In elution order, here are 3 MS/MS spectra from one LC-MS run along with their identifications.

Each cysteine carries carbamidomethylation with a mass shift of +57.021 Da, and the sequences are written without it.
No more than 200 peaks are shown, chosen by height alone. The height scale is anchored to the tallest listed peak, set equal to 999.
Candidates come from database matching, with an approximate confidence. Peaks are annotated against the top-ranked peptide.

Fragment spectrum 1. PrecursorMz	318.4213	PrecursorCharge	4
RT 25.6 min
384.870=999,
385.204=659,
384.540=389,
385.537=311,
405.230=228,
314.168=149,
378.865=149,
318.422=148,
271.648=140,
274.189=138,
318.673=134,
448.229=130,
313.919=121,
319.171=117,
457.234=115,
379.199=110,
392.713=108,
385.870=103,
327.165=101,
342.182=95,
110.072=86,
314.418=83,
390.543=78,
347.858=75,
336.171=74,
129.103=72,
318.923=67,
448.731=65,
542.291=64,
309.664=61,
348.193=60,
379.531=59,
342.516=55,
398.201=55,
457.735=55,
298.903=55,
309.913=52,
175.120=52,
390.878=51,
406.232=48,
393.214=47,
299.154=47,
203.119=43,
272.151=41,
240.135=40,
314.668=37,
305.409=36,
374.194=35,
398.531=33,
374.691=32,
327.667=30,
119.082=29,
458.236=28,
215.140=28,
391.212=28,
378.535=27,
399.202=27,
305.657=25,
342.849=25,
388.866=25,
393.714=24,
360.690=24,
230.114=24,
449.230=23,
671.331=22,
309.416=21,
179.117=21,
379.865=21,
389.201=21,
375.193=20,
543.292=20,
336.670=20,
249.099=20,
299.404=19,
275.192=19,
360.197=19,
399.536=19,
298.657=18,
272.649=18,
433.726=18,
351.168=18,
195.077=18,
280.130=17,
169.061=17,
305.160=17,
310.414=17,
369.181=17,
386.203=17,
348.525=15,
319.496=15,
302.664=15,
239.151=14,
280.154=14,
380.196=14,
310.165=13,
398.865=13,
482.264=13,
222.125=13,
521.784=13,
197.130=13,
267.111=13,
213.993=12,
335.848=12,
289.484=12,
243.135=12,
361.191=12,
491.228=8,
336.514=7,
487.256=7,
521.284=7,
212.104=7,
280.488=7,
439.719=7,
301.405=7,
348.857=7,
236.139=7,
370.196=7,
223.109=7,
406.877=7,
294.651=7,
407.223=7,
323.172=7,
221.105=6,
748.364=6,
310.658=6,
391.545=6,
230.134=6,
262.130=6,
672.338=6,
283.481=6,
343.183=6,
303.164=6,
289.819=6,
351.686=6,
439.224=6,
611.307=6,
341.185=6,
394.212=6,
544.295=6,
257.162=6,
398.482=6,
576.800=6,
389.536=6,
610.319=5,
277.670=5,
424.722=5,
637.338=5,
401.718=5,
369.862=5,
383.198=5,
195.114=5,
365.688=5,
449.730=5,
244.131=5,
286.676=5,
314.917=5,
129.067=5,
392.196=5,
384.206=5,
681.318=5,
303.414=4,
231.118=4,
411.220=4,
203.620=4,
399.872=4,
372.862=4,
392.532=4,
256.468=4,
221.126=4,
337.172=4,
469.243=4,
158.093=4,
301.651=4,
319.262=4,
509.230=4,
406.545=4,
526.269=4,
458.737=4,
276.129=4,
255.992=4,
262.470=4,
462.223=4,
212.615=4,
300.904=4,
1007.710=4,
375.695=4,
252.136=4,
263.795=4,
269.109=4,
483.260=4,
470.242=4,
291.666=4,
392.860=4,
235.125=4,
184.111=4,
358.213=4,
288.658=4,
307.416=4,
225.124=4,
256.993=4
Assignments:
y1+	175.120
y2+	274.189
y3+	405.230
y3++	203.119
y4+	542.291
y4++	271.648
y5+	671.331
y5++	336.171
y6++	392.713
y7++	457.234
y7+++	305.160
y8++	521.284
y8+++	347.858
y9+++	390.543
b2+	230.114
b3+	358.213
b4+	487.256
b4++	244.131
b7++	433.726
b7+++	289.484
y1-NH3+	158.093
y2-NH3+	257.162
y5-H2O++	327.165
y7-H2O++	448.229
y9-NH3++	576.800
b2-H2O+	212.104
b3-NH3+	341.185
b4-H2O+	469.243
b4-H2O++	235.125
b5-H2O++	291.666
b7-H2O++	424.722
parent-H2O++++	313.919
parent-NH3++++	314.168
parent++++	318.422
int. EL-CO	215.140
int. EL-H2O	225.124
int. MV	231.118
int. EL	243.135
int. EH-H2O	249.099
int. EH	267.111
int. HM	269.109
int. LEH	380.196
int. QKE	386.203
immonium H	110.072
y3++ iso1	203.620
y4++ iso1	272.151
y2+ iso1	275.192
b7+++ iso1	289.819
parent-NH3++++ iso1	314.418
parent-NH3++++ iso2	314.668
parent-NH3++++ iso3	314.917
parent++++ iso1	318.673
parent++++ iso2	318.923
y5-H2O++ iso1	327.667
y5++ iso1	336.670
y5++ iso2	337.172
y8+++ iso1	348.193
y8+++ iso2	348.525
y8+++ iso3	348.857
y9+++ iso1	390.878
y9+++ iso2	391.212
y9+++ iso3	391.545
y6++ iso1	393.214
y6++ iso2	393.714
y6++ iso3	394.212
y3+ iso1	406.232
y7-H2O++ iso1	448.731
y7-H2O++ iso2	449.230
y7-H2O++ iso3	449.730
y7++ iso1	457.735
y7++ iso2	458.236
y7++ iso3	458.737
y4+ iso1	543.292
y4+ iso2	544.295
y5+ iso1	672.338
Proposed sequence: TQKELEHMVR
Match confidence: 0.99
Cleavages seen: 9 of 9; Organism: Homo sapiens; Order not fixed by the main ion series: none

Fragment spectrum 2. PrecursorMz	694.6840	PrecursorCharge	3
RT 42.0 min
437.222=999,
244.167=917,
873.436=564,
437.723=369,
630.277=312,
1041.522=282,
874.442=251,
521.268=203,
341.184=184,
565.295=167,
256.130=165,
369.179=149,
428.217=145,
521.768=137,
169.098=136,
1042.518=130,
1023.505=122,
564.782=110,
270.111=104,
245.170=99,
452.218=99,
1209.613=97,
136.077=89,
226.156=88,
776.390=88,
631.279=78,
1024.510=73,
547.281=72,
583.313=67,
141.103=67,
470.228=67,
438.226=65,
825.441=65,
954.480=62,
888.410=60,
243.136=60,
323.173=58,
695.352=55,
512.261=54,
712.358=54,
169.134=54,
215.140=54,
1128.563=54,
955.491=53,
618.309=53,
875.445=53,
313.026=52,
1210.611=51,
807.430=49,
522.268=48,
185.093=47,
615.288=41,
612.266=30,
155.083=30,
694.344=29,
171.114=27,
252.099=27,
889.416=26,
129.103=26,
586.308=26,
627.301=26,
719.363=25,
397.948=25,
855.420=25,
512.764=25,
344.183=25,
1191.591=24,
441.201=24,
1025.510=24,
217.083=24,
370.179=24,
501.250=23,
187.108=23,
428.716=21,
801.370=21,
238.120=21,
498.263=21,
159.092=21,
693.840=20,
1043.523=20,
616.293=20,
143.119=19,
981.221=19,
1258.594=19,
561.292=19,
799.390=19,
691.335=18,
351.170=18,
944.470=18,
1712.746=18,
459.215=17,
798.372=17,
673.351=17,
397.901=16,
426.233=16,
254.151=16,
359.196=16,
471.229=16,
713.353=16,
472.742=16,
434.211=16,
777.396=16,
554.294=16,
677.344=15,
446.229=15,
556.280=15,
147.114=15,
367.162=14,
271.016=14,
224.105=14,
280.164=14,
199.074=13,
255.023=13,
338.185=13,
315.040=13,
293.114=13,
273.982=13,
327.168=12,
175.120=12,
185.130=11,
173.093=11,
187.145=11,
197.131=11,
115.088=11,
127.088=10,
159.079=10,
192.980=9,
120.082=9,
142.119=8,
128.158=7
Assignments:
y1+	147.114
y2+	244.167
y3+	359.196
y4+	446.229
y5+	547.281
y6+	618.309
y7+	719.363
y8+	776.390
y9+	873.436
y9++	437.222
y10+	944.470
y10++	472.742
y11++	521.268
y12+	1128.563
y12++	564.782
b3+	270.111
b4+	369.179
b5+	470.228
b6+	583.313
b7+	712.358
b8+	825.441
b9+	954.480
b10+	1041.522
b12+	1209.613
y1-H2O+	129.103
y2-H2O+	226.156
y3-H2O+	341.184
y4-H2O+	428.217
y9-H2O+	855.420
y11-H2O++	512.261
b3-H2O+	252.099
b4-H2O+	351.170
b5-H2O+	452.218
b6-H2O+	565.295
b8-H2O+	807.430
b10-H2O+	1023.505
b12-H2O+	1191.591
int. GP-CO	127.088
int. PA-CO	141.103
int. GP	155.083
int. GT	159.079
int. PA	169.098
int. PV-CO	169.134
int. TA	173.093
int. SP	185.093
int. TI-CO	187.145
int. PV	197.131
int. ES-H2O	199.074
int. TI	215.140
int. ES	217.083
int. SPA-H2O	238.120
int. IE	243.136
int. GPV	254.151
int. SPA	256.130
int. PAPG	323.173
int. APGT	327.168
int. TIE	344.183
int. ELES	459.215
y2+ iso1	245.170
b4+ iso1	370.179
y9++ iso1	437.723
y9++ iso2	438.226
b5+ iso1	471.229
y11-H2O++ iso1	512.764
y11++ iso1	521.768
y11++ iso2	522.268
y8+ iso1	777.396
y9+ iso1	874.442
y9+ iso2	875.445
b9+ iso1	955.491
b10-H2O+ iso1	1024.510
b10-H2O+ iso2	1025.510
b10+ iso1	1042.518
b10+ iso2	1043.523
b12+ iso1	1210.611
Proposed sequence: DGPVTIELESPAPGTATSDPK
Match confidence: 0.99
Cleavages seen: 18 of 20; Organism: Homo sapiens; Order not fixed by the main ion series: D1-P3

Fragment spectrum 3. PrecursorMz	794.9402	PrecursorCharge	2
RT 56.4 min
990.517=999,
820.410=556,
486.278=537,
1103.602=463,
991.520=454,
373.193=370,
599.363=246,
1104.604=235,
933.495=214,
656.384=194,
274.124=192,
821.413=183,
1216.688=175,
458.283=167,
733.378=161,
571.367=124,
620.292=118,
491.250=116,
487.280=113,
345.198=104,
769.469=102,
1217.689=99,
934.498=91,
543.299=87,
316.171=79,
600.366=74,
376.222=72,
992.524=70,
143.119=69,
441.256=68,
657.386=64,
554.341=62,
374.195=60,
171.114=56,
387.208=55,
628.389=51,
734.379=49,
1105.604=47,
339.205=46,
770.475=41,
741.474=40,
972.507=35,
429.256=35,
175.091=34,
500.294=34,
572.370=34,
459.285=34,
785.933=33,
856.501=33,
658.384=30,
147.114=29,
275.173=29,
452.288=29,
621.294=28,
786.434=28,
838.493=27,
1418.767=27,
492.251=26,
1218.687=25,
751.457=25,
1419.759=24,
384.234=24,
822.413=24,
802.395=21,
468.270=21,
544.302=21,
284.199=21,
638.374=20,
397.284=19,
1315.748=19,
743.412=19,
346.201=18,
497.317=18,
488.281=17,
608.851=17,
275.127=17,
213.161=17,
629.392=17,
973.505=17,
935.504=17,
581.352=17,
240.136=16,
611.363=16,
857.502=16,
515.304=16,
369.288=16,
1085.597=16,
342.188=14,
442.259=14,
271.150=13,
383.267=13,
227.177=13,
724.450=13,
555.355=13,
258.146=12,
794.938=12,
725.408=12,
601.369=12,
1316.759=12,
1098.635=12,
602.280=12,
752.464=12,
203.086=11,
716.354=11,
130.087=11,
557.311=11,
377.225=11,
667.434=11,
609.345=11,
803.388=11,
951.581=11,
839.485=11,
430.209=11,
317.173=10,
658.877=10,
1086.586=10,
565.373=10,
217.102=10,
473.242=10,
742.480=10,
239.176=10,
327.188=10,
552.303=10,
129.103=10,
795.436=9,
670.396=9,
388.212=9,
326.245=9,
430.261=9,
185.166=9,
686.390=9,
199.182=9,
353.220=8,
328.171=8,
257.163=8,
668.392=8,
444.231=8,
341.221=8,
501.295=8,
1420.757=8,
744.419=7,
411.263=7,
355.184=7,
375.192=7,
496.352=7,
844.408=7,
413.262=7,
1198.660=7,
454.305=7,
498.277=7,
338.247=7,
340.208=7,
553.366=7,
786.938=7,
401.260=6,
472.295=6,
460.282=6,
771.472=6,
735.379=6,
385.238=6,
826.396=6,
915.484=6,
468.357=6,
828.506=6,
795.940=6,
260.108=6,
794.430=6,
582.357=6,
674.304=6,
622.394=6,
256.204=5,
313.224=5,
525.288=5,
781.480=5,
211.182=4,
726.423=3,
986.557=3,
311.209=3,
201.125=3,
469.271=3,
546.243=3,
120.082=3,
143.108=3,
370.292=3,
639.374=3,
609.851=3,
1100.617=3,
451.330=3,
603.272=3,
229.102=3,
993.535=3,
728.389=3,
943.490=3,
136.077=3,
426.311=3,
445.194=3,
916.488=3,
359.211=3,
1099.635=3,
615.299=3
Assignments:
y1+	147.114
y2+	275.173
y3+	376.222
y4+	491.250
y5+	620.292
y6+	733.378
y7+	820.410
y8+	933.495
y9+	990.517
y10+	1103.602
y10++	552.303
y11+	1216.688
y11++	608.851
y12+	1315.748
b2+	274.124
b3+	373.193
b4+	486.278
b5+	599.363
b6+	656.384
b7+	769.469
b8+	856.501
b10+	1098.635
y1-H2O+	129.103
y1-NH3+	130.087
y2-H2O+	257.163
y2-NH3+	258.146
y4-H2O+	473.242
y5-H2O+	602.280
y5-NH3+	603.272
y6-NH3+	716.354
y7-H2O+	802.395
y7-NH3+	803.388
y8-H2O+	915.484
y9-H2O+	972.507
y10-H2O+	1085.597
y10-H2O++	543.299
b3-H2O+	355.184
b4-H2O+	468.270
b5-H2O+	581.352
b6-H2O+	638.374
b7-H2O+	751.457
b8-H2O+	838.493
b9-H2O+	951.581
a3+	345.198
a4+	458.283
a5+	571.367
a6+	628.389
a7+	741.474
a8+	828.506
parent-H2O++	785.933
parent++	794.938
int. LG-CO	143.119
int. LG	171.114
int. VL-CO	185.166
int. LL-CO	199.182
int. IS	201.125
int. VL	213.161
int. LL	227.177
int. CV	260.108
int. LLG	284.199
int. VLL	326.245
int. VLLG	383.267
int. LLGI	397.284
int. SLED	445.194
b2+ iso1	275.127
a3+ iso1	346.201
b3+ iso1	374.195
y3+ iso1	377.225
a4+ iso1	459.285
b4-H2O+ iso1	469.271
b4+ iso1	487.280
b4+ iso2	488.281
y4+ iso1	492.251
a5+ iso1	572.370
b5-H2O+ iso1	582.357
b5+ iso1	600.366
b5+ iso2	601.369
y5+ iso1	621.294
a6+ iso1	629.392
b6-H2O+ iso1	639.374
b6+ iso1	657.386
b6+ iso2	658.384
y6+ iso1	734.379
y6+ iso2	735.379
a7+ iso1	742.480
b7-H2O+ iso1	752.464
b7+ iso1	770.475
b7+ iso2	771.472
parent-H2O++ iso1	786.434
parent-H2O++ iso2	786.938
parent++ iso1	795.436
parent++ iso2	795.940
y7+ iso1	821.413
y7+ iso2	822.413
b8+ iso1	857.502
y8-H2O+ iso1	916.488
y8+ iso1	934.498
y8+ iso2	935.504
y9-H2O+ iso1	973.505
y9+ iso1	991.520
y9+ iso2	992.524
y9+ iso3	993.535
b10+ iso1	1099.635
y10+ iso1	1104.604
y10+ iso2	1105.604
y11+ iso1	1217.689
y11+ iso2	1218.687
y12+ iso1	1316.759
Proposed sequence: ICVLLGISLEDTQK
Match confidence: 0.99
Cleavages seen: 12 of 13; Organism: Homo sapiens; Order not fixed by the main ion series: I1-C2

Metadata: Organism: Homo sapiens. Fragmentation used: HCD.